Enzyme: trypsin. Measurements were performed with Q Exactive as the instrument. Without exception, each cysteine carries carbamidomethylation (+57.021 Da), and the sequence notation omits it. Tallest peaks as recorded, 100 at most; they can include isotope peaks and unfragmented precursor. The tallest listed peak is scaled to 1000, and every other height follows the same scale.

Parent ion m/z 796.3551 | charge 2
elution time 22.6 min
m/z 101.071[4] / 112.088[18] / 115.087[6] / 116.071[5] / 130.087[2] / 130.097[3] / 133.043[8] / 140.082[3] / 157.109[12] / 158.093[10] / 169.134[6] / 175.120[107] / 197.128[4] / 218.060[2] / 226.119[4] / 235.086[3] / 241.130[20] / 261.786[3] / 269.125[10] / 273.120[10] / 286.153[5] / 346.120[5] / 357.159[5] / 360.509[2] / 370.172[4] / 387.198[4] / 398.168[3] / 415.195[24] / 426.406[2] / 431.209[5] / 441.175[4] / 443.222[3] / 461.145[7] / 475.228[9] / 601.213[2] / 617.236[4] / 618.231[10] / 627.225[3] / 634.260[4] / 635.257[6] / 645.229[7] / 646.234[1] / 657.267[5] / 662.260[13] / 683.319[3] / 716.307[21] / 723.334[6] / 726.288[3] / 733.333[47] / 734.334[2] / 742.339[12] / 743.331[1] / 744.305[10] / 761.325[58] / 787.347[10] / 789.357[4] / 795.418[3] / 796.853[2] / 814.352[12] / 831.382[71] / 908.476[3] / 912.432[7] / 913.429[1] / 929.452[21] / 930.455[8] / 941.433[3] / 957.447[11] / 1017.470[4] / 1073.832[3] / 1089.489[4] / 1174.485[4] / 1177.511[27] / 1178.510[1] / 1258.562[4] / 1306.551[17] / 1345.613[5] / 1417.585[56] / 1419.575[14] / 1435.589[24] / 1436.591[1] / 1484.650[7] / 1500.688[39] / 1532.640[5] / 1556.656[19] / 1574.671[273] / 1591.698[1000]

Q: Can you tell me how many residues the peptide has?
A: Number of residues: 13.

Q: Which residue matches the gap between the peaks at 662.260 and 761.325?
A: The interval measures 99.065 and matches valine (V), residue mass 99.068.

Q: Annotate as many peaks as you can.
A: {"175.12": "y1", "475.23": "y4", "635.26": "y5", "831.38": "y7", "1017.47": "y9", "1177.51": "y10", "1306.55": "y11", "1435.59": "y12", "286.15": "b2", "415.20": "b3", "662.26": "b5", "761.33": "b6", "957.45": "b8", "1174.49": "b10", "1417.59": "b12", "157.11": "y1-H2O", "158.09": "y1-NH3", "273.12": "y2-NH3", "618.23": "y5-NH3", "716.31": "y6-H2O", "814.35": "y7-NH3", "912.43": "y8-H2O", "269.13": "b2-NH3", "398.17": "b3-NH3", "645.23": "b5-NH3", "744.31": "b6-NH3", "387.20": "a3", "634.26": "a5", "733.33": "a6", "929.45": "a8", "787.35": "p-H2O++", "1591.70": "p", "346.12": "int CGQ", "357.16": "int PVC", "461.15": "int CGQD", "657.27": "int PVCGQD", "101.07": "immonium Q", "112.09": "immonium R-NH3", "133.04": "immonium C(cam)", "646.23": "b5-NH3 M+1", "734.33": "a6 M+1", "913.43": "y8-H2O M+1", "930.46": "a8 M+1", "1178.51": "y10 M+1", "1436.59": "y12 M+1"}

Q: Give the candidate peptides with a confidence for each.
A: REECSVPVCGQDR
Est. probability: 99%
Other possibilities: none in contention

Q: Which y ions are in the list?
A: y1, y4, y5, y7, y9, y10, y11 and y12.

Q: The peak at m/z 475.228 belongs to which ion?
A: m/z 475.228 is labelled y4, which refers to the last 4 residues (GQDR), charge 1+.

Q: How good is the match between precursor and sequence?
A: Since the calculated m/z is 796.3512, the error works out to +4.9 ppm.